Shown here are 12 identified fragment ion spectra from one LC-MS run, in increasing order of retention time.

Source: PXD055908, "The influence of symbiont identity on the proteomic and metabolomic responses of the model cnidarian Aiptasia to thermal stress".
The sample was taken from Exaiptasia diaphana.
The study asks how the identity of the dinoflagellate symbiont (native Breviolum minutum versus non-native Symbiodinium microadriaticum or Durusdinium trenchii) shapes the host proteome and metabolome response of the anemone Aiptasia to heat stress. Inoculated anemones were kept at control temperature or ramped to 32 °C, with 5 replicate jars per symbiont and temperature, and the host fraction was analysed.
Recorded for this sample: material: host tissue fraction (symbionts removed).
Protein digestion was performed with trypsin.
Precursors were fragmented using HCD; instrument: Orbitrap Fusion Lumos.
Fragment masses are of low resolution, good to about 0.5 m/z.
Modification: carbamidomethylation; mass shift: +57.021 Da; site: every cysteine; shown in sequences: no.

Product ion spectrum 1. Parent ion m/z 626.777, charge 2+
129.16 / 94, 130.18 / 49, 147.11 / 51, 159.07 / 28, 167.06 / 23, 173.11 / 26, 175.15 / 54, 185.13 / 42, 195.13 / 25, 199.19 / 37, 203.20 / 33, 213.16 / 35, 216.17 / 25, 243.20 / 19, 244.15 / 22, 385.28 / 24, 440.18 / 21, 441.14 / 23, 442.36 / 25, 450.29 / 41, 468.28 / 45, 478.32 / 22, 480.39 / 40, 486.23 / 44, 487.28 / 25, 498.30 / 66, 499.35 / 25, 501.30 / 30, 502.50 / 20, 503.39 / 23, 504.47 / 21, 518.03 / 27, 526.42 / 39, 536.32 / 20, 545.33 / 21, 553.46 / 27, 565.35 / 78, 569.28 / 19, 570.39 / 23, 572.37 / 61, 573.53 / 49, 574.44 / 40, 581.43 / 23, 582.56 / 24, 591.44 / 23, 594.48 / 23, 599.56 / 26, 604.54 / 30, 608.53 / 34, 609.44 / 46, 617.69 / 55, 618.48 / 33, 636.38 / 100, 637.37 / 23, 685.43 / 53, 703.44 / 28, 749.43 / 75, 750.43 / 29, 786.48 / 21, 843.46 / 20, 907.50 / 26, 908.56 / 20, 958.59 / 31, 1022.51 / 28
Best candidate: ETDGTLADM[+15.9949]QR
P(correct): 0.99
Formula: C48H81N15O22S
Theoretical neutral mass: 1251.5401 Da
Backbone bonds with an ion: 7 of 10
Peak labels: y(1)+ 175.15, a(2)+ 203.20, b(2)-H2O+ 213.16, b(4)-H2O+ 385.28, y(3)+ 450.29, b(5)-H2O+ 486.23, y(4)+ 565.35, prec-H2O++ 617.69, y(5)+ 636.38, y(5)+ isotope 637.37, y(6)+ 749.43, y(6)+ isotope 750.43, y(8)+ 907.50, y(9)+ 1022.51

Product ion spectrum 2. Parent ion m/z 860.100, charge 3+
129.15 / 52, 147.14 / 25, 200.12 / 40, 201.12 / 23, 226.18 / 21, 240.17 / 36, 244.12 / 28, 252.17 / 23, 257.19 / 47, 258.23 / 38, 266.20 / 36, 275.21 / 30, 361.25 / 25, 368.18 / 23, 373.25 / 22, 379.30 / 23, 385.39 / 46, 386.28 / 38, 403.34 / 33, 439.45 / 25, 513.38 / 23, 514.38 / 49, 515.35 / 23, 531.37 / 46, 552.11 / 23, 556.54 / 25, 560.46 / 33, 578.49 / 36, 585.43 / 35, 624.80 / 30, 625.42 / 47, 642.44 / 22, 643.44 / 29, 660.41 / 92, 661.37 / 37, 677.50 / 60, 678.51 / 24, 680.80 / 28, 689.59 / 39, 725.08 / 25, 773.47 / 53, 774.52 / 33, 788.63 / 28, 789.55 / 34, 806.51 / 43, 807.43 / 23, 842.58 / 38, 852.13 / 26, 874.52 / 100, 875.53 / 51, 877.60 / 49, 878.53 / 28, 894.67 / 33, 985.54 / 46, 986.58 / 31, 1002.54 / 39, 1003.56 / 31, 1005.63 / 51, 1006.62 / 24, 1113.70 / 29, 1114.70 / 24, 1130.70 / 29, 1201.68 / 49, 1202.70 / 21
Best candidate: HKIAQVEAQNEEAQQTIEQQQK
P(correct): 0.99
Formula: C107H176N34O40
Theoretical neutral mass: 2577.2783 Da
Backbone bonds with an ion: 18 of 21
Peak labels: y(1)-H2O+ 129.15, y(1)+ 147.14, y(2)-H2O+ 257.19, b(2)+ 266.20, y(2)+ 275.21, b(3)-H2O+ 361.25, b(3)+ 379.30, y(3)+ 403.34, b(8)++ 439.45, y(4)-H2O+ 513.38, y(4)+ 531.37, b(5)+ 578.49, b(11)++ 624.80, y(5)-H2O+ 642.44, y(5)-NH3+ 643.44, y(5)+ 660.41, y(5)+ isotope 661.37, b(6)+ 677.50, b(6)+ isotope 678.51, b(12)++ 689.59, b(13)++ 725.08, y(6)+ 773.47, y(6)+ isotope 774.52, b(7)+ 806.51, b(7)+ isotope 807.43, y(7)+ 874.52, y(7)+ isotope 875.53, b(8)+ 877.60, b(8)+ isotope 878.53, y(8)+ 1002.54, y(8)+ isotope 1003.56, b(9)+ 1005.63, b(9)+ isotope 1006.62, y(9)-NH3+ 1113.70, y(9)-NH3+ isotope 1114.70, y(9)+ 1130.70, y(10)+ 1201.68, y(10)+ isotope 1202.70

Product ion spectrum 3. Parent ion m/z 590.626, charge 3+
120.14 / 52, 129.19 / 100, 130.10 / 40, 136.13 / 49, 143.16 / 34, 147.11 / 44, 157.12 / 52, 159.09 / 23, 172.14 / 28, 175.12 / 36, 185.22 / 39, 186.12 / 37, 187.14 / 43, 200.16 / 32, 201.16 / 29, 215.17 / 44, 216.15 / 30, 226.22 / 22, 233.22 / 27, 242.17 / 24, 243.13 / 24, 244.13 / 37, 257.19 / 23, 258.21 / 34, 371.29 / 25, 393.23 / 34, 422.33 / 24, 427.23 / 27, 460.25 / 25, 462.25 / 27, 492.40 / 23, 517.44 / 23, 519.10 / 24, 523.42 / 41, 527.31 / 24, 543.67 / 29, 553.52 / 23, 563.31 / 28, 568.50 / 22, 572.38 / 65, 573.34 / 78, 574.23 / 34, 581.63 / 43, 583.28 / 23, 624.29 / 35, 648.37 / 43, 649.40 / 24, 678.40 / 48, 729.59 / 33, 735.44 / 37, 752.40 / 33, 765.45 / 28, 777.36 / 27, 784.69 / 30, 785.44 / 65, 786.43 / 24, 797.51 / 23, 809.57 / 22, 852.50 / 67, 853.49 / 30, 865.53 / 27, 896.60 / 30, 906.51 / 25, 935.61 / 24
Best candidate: ALQEELSTIHGEASER
P(correct): 0.90
Formula: C73H120N22O29
Theoretical neutral mass: 1768.8592 Da
Backbone bonds with an ion: 6 of 15
Peak labels: a(2)+ or y(1)-H2O+ 157.12, y(1)+ 175.12, b(2)+ 185.22, y(4)+ 462.25, y(6)+ 648.37, y(6)+ isotope 649.40, y(13)++ 729.59, y(7)+ 785.44, y(7)+ isotope 786.43

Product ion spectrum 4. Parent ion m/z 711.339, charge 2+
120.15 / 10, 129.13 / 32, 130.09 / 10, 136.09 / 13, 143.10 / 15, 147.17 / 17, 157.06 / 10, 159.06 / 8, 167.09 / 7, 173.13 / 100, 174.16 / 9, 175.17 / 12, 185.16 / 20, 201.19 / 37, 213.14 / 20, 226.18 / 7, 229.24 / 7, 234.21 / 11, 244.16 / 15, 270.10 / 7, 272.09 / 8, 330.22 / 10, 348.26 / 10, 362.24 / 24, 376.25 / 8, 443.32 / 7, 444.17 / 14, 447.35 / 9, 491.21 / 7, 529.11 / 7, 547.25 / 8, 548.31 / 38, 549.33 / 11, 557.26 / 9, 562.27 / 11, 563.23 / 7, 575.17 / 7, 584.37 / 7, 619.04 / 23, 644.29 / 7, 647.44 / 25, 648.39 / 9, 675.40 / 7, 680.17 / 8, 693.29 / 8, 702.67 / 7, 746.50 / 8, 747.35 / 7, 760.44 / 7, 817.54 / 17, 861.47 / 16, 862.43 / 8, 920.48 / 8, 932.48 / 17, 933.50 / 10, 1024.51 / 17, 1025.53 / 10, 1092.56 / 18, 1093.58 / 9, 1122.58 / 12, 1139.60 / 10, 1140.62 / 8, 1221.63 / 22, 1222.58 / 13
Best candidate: TVECDGLVWGASK
P(correct): 0.99
Formula: C61H96N16O21S
Theoretical neutral mass: 1420.6657 Da
Backbone bonds with an ion: 10 of 12
Peak labels: y(1)-H2O+ 129.13, y(1)+ 147.17, imm(W) 159.06, a(2)+ 173.13, b(2)+ 201.19, y(2)+ 234.21, b(3)+ 330.22, y(4)+ 362.24, y(5)+ 548.31, y(5)+ isotope 549.33, b(6)-H2O+ 644.29, y(6)+ 647.44, y(6)+ isotope 648.39, y(7)+ 760.44, y(8)+ 817.54, y(9)+ 932.48, y(9)+ isotope 933.50, y(10)+ 1092.56, y(10)+ isotope 1093.58, y(11)+ 1221.63, y(11)+ isotope 1222.58

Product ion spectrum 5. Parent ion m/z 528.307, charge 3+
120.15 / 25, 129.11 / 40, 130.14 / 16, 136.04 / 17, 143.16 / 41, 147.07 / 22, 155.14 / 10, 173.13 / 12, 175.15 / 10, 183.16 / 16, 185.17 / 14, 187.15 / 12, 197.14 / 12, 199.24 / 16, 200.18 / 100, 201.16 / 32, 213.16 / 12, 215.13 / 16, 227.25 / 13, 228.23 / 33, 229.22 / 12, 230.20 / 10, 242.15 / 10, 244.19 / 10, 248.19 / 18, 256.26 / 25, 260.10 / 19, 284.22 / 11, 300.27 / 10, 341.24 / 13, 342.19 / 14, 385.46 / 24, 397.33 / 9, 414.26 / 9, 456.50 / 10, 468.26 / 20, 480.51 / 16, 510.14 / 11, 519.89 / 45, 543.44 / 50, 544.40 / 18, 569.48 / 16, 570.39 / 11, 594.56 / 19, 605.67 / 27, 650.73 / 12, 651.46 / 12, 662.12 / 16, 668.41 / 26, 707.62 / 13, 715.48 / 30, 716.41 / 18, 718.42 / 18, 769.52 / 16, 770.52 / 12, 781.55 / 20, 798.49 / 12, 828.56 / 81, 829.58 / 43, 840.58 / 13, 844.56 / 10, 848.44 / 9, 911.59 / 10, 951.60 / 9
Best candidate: DLRISSAKMHAILK
P(correct): 0.99
Formula: C69H123N21O19S
Theoretical neutral mass: 1581.9025 Da
Backbone bonds with an ion: 5 of 13
Peak labels: y(1)-H2O+ 129.11, y(1)+ 147.07, y(2)-H2O+ 242.15, y(2)+ 260.10, y(8)++ 456.50, y(10)++ 543.44, y(7)+ 840.58, y(8)+ 911.59

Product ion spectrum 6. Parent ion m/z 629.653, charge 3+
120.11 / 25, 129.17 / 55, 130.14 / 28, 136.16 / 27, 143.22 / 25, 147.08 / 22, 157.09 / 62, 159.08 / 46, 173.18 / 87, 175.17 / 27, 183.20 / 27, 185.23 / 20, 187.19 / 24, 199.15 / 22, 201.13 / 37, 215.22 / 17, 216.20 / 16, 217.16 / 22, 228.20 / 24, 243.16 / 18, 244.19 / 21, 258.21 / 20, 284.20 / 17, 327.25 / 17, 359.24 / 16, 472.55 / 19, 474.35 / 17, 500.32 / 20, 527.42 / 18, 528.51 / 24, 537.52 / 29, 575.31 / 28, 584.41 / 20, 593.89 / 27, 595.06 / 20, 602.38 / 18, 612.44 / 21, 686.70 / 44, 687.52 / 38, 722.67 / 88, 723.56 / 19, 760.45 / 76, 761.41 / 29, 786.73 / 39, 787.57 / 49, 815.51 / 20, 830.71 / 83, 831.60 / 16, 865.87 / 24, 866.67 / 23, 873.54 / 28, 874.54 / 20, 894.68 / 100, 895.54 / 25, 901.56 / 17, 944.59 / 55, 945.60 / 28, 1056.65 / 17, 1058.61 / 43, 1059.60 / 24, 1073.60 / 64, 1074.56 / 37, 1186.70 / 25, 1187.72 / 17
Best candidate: VGASEADAIEAIGKAEAER
P(correct): 0.99
Formula: C78H131N23O31
Theoretical neutral mass: 1885.9381 Da
Backbone bonds with an ion: 13 of 18
Peak labels: a(2)+ 129.17, b(2)+ 157.09, y(1)+ 175.17, b(3)+ 228.20, y(10)-H2O++ 528.51, y(10)++ 537.52, y(5)+ 575.31, y(11)++ 593.89, y(13)++ 686.70, y(14)++ 722.67, y(7)+ 760.45, y(7)+ isotope 761.41, y(15)++ 786.73, y(16)++ 830.71, y(17)++ 865.87, y(8)+ 873.54, y(8)+ isotope 874.54, y(18)++ 894.68, y(9)+ 944.59, y(9)+ isotope 945.60, y(10)+ 1073.60, y(10)+ isotope 1074.56, y(11)+ 1186.70, y(11)+ isotope 1187.72

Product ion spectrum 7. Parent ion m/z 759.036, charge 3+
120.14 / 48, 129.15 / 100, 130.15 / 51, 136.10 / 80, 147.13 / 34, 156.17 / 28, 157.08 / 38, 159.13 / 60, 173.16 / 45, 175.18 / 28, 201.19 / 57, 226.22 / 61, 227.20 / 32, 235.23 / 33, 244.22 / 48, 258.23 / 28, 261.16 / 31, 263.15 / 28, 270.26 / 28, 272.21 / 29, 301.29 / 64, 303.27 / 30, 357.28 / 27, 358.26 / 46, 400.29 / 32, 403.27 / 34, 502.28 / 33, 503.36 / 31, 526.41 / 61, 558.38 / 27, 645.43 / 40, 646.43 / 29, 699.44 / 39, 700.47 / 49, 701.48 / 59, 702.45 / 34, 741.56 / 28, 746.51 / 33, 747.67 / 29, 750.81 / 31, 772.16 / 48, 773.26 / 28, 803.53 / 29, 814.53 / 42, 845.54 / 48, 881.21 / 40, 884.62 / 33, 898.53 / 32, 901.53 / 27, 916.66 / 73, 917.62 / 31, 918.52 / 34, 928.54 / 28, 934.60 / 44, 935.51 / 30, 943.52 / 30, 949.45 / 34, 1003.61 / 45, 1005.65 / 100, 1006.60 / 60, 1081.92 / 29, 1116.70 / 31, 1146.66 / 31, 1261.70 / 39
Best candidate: WGNVSEQLENLSDGGYPKPGK
P(correct): 0.90
Formula: C100H151N27O34
Theoretical neutral mass: 2274.0917 Da
Backbone bonds with an ion: 9 of 20
Peak labels: y(1)-H2O+ 129.15, imm(Y) 136.10, y(1)+ 147.13, imm(W) 159.13, b(2)-H2O+ 226.22, b(2)+ 244.22, y(3)+ 301.29, b(3)+ 358.26, y(5)+ 526.41, y(7)+ 746.51, y(8)+ 803.53, y(9)+ 918.52, y(10)+ 1005.65, y(10)+ isotope 1006.60

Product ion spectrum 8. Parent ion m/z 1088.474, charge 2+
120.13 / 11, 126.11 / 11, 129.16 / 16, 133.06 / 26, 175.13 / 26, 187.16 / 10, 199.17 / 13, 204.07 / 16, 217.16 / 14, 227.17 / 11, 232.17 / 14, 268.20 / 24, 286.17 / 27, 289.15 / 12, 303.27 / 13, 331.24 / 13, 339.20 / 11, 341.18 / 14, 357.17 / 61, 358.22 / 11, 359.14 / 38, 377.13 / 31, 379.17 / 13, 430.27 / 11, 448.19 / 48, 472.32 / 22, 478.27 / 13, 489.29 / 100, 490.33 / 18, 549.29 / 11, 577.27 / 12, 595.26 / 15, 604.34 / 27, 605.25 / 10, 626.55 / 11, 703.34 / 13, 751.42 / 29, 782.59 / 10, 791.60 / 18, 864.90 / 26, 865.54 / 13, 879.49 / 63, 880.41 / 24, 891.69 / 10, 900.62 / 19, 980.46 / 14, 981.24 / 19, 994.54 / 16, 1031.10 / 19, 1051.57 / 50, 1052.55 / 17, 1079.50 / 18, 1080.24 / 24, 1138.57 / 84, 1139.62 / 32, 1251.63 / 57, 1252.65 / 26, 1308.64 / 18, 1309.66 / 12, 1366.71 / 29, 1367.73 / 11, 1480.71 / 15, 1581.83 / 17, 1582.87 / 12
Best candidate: DTCAFTNDLSGDKFDWQR
P(correct): 0.99
Formula: C93H134N26O33S
Theoretical neutral mass: 2174.9327 Da
Backbone bonds with an ion: 17 of 17
Peak labels: imm(F) 120.13, y(1)+ 175.13, b(2)-H2O+ 199.17, b(2)+ 217.16, y(2)-NH3+ 286.17, y(2)+ 303.27, b(3)-H2O+ 359.14, b(3)+ 377.13, b(4)-H2O+ 430.27, b(4)+ 448.19, y(3)-NH3+ 472.32, y(3)+ 489.29, y(3)+ isotope 490.33, b(5)-H2O+ 577.27, b(5)+ 595.26, y(4)+ 604.34, y(4)+ isotope 605.25, y(10)++ 626.55, y(5)+ 751.42, y(13)++ 791.60, y(14)++ 864.90, y(6)+ 879.49, y(6)+ isotope 880.41, y(15)++ 900.62, y(16)++ 980.46, y(7)+ 994.54, y(17)++ 1031.10, y(8)+ 1051.57, y(8)+ isotope 1052.55, prec-H2O++ 1079.50, y(9)+ 1138.57, y(9)+ isotope 1139.62, y(10)+ 1251.63, y(10)+ isotope 1252.65, y(11)+ 1366.71, y(11)+ isotope 1367.73, y(12)+ 1480.71, y(13)+ 1581.83, y(13)+ isotope 1582.87

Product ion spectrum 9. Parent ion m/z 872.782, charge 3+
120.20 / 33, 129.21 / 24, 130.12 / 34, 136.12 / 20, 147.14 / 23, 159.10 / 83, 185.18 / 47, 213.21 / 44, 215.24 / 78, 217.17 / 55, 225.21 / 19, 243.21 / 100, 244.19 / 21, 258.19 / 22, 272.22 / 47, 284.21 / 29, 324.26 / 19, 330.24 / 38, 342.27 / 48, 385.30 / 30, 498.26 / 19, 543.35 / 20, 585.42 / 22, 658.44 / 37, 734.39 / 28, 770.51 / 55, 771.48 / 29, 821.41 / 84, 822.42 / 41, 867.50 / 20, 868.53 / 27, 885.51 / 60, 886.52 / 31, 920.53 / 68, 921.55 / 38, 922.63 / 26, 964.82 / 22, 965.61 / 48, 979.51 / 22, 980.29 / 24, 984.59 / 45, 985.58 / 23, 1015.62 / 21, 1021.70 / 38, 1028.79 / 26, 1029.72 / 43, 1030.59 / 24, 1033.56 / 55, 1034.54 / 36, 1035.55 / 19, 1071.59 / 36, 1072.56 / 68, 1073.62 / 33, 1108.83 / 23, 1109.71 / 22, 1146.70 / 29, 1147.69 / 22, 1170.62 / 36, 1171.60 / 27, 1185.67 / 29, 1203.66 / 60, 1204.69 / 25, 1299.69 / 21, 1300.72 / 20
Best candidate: LVAPEIGSSQNSTWLLVSCQEGLK
P(correct): 0.90
Formula: C114H186N30O38S
Theoretical neutral mass: 2615.3265 Da
Backbone bonds with an ion: 8 of 23
Peak labels: y(1)-H2O+ 129.21, y(1)+ 147.14, imm(W) 159.10, a(2)+ 185.18, b(2)+ 213.21, b(3)+ 284.21, y(6)+ 734.39, y(7)+ 821.41, y(7)+ isotope 822.42, y(8)+ 920.53, y(8)+ isotope 921.55, y(9)-H2O+ 1015.62, y(9)+ 1033.56, y(9)+ isotope 1034.54, y(10)+ 1146.70, y(10)+ isotope 1147.69

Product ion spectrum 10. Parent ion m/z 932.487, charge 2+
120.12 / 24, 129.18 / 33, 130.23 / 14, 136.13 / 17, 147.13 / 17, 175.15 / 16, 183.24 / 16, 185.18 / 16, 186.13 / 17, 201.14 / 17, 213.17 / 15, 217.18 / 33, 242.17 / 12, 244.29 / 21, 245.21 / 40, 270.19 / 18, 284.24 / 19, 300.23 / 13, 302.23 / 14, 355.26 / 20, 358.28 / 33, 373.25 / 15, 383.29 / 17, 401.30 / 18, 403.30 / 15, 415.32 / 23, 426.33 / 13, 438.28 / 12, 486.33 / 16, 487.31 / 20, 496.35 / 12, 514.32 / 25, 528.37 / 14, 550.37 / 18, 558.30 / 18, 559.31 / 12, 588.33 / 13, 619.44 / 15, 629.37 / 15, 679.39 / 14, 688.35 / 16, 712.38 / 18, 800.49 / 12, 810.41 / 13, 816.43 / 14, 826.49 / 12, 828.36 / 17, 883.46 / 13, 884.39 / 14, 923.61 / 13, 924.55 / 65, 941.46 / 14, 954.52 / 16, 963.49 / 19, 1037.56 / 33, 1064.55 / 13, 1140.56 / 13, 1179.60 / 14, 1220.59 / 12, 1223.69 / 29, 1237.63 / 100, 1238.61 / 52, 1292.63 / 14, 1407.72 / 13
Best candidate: MILVGLPGEAGFEFQQK
P(correct): 0.99
Formula: C86H134N20O24S
Theoretical neutral mass: 1862.9601 Da
Backbone bonds with an ion: 13 of 16
Peak labels: imm(F) 120.12, y(1)-H2O+ 129.18, y(1)+ 147.13, a(2)+ 217.18, b(2)+ 245.21, b(3)+ 358.28, y(3)+ 403.30, a(5)+ 486.33, b(5)-H2O+ 496.35, b(5)+ 514.32, y(4)+ 550.37, y(11)++ 619.44, y(5)+ 679.39, y(15)++ 810.41, y(6)+ 826.49, y(7)+ 883.46, prec-H2O++ 923.61, y(8)+ 954.52, b(10)-H2O+ 963.49, y(10)+ 1140.56, y(11)-NH3+ 1220.59, y(11)+ 1237.63, y(11)+ isotope 1238.61, y(13)+ 1407.72

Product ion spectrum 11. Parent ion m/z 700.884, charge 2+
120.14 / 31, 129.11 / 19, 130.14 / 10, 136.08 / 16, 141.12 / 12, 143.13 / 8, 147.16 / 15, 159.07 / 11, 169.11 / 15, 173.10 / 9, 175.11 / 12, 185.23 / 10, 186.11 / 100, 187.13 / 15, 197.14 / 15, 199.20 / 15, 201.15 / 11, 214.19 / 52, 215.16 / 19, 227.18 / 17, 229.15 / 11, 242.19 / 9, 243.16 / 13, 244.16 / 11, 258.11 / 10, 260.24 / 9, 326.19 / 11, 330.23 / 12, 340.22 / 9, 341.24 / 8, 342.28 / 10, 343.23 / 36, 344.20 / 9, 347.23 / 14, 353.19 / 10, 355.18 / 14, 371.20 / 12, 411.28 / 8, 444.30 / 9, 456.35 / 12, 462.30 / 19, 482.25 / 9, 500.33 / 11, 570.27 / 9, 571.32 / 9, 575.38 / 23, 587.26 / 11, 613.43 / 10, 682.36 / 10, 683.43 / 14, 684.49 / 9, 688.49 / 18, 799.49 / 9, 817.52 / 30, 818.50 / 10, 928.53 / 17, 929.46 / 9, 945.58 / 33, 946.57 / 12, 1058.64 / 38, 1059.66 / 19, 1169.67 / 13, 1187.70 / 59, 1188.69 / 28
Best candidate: NVELQEIIDSLK
P(correct): 0.99
Formula: C61H105N15O22
Theoretical neutral mass: 1399.7559 Da
Backbone bonds with an ion: 10 of 11
Peak labels: y(1)-H2O+ 129.11, y(1)+ 147.16, a(2)+ 186.11, b(2)-NH3+ 197.14, b(2)+ 214.19, y(2)-H2O+ 242.19, y(2)+ 260.24, b(3)-NH3+ 326.19, y(3)-NH3+ 330.23, b(3)+ 343.23, y(3)+ 347.23, y(4)-H2O+ 444.30, b(4)+ 456.35, y(4)+ 462.30, y(5)+ 575.38, y(6)+ 688.49, y(7)-H2O+ 799.49, y(7)+ 817.52, y(7)+ isotope 818.50, y(8)-NH3+ 928.53, y(8)-NH3+ isotope 929.46, y(8)+ 945.58, y(8)+ isotope 946.57, y(9)+ 1058.64, y(9)+ isotope 1059.66, y(10)-H2O+ 1169.67, y(10)+ 1187.70, y(10)+ isotope 1188.69

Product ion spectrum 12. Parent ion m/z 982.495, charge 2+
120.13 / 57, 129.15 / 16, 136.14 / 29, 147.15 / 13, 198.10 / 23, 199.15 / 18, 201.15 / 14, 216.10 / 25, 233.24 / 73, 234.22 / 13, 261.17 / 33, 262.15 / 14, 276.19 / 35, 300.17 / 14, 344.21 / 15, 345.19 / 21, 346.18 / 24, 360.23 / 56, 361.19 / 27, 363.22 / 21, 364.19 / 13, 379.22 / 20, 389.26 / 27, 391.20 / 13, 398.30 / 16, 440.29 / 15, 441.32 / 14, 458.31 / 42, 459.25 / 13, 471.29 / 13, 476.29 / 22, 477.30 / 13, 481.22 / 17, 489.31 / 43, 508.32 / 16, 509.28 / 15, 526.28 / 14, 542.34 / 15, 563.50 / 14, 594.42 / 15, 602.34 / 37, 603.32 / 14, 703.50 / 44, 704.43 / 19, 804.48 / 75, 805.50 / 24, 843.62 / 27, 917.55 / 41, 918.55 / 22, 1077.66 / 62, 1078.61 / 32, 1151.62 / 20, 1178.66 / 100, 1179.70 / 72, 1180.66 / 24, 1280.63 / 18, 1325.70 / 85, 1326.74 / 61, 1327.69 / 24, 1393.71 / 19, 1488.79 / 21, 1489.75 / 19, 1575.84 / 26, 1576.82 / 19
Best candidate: LFQSYFTCLTTLEGGVK
P(correct): 0.99
Formula: C90H138N20O27S
Theoretical neutral mass: 1962.9761 Da
Backbone bonds with an ion: 13 of 16
Peak labels: imm(F) 120.13, y(1)-H2O+ 129.15, imm(Y) 136.14, y(1)+ 147.15, a(2)+ 233.24, b(2)+ 261.17, y(4)+ 360.23, b(3)+ 389.26, b(4)-H2O+ 458.31, y(5)-H2O+ 471.29, b(4)+ 476.29, y(5)+ 489.31, y(6)+ 602.34, y(6)+ isotope 603.32, y(7)+ 703.50, y(7)+ isotope 704.43, y(8)+ 804.48, y(8)+ isotope 805.50, y(15)-H2O++ 843.62, y(9)+ 917.55, y(9)+ isotope 918.55, y(10)+ 1077.66, y(10)+ isotope 1078.61, y(11)+ 1178.66, y(11)+ isotope 1179.70, y(12)+ 1325.70, y(12)+ isotope 1326.74, y(13)+ 1488.79, y(13)+ isotope 1489.75, y(14)+ 1575.84, y(14)+ isotope 1576.82